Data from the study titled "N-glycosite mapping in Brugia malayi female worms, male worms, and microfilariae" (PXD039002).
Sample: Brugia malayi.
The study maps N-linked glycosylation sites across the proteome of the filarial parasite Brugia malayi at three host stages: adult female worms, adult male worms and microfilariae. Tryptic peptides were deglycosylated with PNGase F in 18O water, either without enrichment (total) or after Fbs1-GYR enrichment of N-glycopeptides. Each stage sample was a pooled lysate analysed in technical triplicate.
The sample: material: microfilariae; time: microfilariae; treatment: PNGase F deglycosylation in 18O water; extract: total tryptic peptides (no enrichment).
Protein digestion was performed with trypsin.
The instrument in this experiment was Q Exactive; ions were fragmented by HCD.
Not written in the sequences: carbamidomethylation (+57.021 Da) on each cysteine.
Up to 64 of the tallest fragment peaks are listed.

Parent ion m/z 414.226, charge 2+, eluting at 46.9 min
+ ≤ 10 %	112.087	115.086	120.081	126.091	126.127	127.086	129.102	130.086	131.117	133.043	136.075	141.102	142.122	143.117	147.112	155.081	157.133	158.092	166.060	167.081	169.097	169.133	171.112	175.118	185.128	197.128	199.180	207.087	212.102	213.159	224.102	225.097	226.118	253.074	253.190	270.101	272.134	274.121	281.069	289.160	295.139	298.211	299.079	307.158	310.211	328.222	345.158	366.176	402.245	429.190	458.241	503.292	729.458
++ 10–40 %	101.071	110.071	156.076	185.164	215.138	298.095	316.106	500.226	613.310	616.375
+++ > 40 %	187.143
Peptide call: TLIAICH
ID confidence: near certain, 98%
Mods: only the fixed ones | Chemical formula: C36H62N10O10S | Calculated mass: 826.4371 Da | Backbone bonds with an ion: 5 of 6 | Neutral mass: 826.437 Da | Order taken from the database: T1-L2
Annotation: 110.07: imm(H), 133.04: imm(C(cam)), 156.08: y1, 157.13: IA-CO internal, 185.13: IA internal, 187.14: a2, 197.13: b2-H2O, 215.14: b2, 274.12: IC internal, 298.10: y2-H2O, 298.21: LIA internal, 307.16: y5++, 310.21: b3-H2O, 316.11: y2, 328.22: b3, 345.16: AIC internal, 429.19: y3, 458.24: IAIC internal, 500.23: y4, 613.31: y5